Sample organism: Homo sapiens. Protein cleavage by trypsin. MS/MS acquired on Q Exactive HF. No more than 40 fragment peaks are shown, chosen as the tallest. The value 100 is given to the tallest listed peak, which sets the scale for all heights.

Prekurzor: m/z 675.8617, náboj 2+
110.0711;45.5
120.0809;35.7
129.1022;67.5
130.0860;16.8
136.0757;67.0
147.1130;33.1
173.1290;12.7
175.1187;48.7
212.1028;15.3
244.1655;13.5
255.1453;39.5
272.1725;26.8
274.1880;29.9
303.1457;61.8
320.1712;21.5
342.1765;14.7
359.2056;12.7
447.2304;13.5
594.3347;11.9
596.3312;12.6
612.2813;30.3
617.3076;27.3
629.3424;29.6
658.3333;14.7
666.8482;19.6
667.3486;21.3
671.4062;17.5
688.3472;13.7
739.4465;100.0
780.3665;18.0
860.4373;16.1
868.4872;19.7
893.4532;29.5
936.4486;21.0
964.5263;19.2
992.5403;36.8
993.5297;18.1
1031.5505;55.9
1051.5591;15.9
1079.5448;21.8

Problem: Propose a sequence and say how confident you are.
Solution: YRYEPALVSPR [confident]

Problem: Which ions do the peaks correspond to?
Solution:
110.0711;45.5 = none
120.0809;35.7 = none
129.1022;67.5 = none
130.0860;16.8 = none
136.0757;67.0 = imm Y
147.1130;33.1 = none
173.1290;12.7 = none
175.1187;48.7 = y1+
212.1028;15.3 = none
244.1655;13.5 = none
255.1453;39.5 = y2-NH3+
272.1725;26.8 = y2+
274.1880;29.9 = none
303.1457;61.8 = b2-NH3+
320.1712;21.5 = b2+
342.1765;14.7 = y3-NH3+
359.2056;12.7 = y3+
447.2304;13.5 = b7++
594.3347;11.9 = y10++
596.3312;12.6 = none
612.2813;30.3 = b4+
617.3076;27.3 = none
629.3424;29.6 = none
658.3333;14.7 = none
666.8482;19.6 = precursor-H2O++
667.3486;21.3 = precursor-NH3++
671.4062;17.5 = none
688.3472;13.7 = none
739.4465;100.0 = y7+
780.3665;18.0 = b6+
860.4373;16.1 = none
868.4872;19.7 = y8+
893.4532;29.5 = b7+
936.4486;21.0 = none
964.5263;19.2 = none
992.5403;36.8 = none
993.5297;18.1 = none
1031.5505;55.9 = y9+
1051.5591;15.9 = a9+
1079.5448;21.8 = b9+

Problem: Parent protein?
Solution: Hyaluronan and proteoglycan link protein 3 (HAPLN3, Q96S86), residues 72 to 82.

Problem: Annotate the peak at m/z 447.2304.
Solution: Peak m/z 447.2304 -> b7++: the first 7 residues (YRYEPAL), charge 2+.

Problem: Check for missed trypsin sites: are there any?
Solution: The enzyme failed to cut after R2, giving a count of 1.